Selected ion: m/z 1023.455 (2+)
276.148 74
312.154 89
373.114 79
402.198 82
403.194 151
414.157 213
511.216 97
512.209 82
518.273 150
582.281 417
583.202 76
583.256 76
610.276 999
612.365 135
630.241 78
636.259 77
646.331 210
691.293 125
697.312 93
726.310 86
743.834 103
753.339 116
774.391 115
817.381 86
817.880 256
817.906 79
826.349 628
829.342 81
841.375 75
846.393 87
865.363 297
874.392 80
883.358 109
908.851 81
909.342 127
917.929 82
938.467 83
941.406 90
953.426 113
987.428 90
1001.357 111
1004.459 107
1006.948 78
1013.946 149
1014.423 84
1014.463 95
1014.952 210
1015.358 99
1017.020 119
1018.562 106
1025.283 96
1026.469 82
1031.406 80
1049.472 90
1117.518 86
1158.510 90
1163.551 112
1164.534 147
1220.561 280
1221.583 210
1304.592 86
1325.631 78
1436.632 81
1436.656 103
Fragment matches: 276.148 = y2 +EK | 518.273 = y4 +EL | 646.331 = y5 +Q | 774.391 = y6 +Q | 1163.551 = y9 +PEY | 582.281 = y9 2+ | 1220.561 = y10 +G | 1436.656 = y12 +DT | 414.157 = b5 | 511.216 = b6 +P | 610.276 = b7 +V | 826.349 = b9 +DT | 883.358 = b10 +G | 1049.472 = y8-NH3 | 1304.592 = y11-NH3 | 865.363 = b10-H2O | 1014.463 = parent-H2O 2+ | 1014.952 = parent-NH3 2+ | 312.154 = internal PVD
Candidate: [Gln->pyro-Glu]-QTSGGPVDTGPEYQQELEK (0.90)
Modified residues: cyclisation to pyroglutamate on the N-terminus; Monoisotopic mass: 2044.9225 Da; Explained intensity: 49%; Backbone bonds with an ion: 9 of 18; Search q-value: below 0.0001; Precursor neutral mass: 2044.895 Da; Order not shown by the fragments: Q1-G5, D8-T9, P11-Y13, E16-L17, E18-K19

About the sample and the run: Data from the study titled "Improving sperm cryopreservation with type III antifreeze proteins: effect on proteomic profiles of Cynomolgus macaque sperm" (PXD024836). Conditions of this sample: organism: Macaca fascicularis; material: sperm. The sample was digested using trypsin. For these measurements the instrument was timsTOF Pro.